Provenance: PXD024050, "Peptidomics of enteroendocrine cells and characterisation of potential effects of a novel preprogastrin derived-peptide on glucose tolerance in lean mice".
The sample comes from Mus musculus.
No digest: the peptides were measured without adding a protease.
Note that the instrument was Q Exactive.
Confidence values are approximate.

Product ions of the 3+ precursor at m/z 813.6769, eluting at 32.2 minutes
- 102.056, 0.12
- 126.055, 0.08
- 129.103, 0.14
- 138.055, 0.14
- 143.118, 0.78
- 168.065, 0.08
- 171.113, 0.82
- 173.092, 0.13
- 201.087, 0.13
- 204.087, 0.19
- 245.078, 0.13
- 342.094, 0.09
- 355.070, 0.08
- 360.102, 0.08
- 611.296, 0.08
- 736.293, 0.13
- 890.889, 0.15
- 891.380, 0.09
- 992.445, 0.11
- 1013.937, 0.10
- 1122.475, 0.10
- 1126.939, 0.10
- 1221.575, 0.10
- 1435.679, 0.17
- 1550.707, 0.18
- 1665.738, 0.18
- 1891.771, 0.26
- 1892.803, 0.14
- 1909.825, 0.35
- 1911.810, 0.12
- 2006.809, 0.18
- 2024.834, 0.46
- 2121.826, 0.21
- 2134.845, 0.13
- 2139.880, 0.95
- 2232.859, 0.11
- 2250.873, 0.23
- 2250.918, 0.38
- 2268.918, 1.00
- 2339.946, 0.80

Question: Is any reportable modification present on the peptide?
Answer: The answer is no.

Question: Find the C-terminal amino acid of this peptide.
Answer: Residue: aspartate (D).

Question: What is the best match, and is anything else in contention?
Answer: VAEDDEDDDVDTKKQKTEEDD (prob. 0.99)

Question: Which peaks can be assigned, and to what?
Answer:
102.056  imm E
143.118  a2
171.113  b2
173.092  AE-CO internal
201.087  AE internal
245.078  ED internal
360.102  y3-H2O
611.296  y10 2+
736.293  y6
890.889  y15 2+
992.445  y8
1221.575  y10
1435.679  y12
1550.707  y13
1665.738  y14
1891.771  y16-H2O
1892.803  y16-NH3
1909.825  y16
2006.809  y17-H2O
2024.834  y17
2121.826  y18-H2O
2139.880  y18
2250.918  y19-H2O
2268.918  y19
2339.946  y20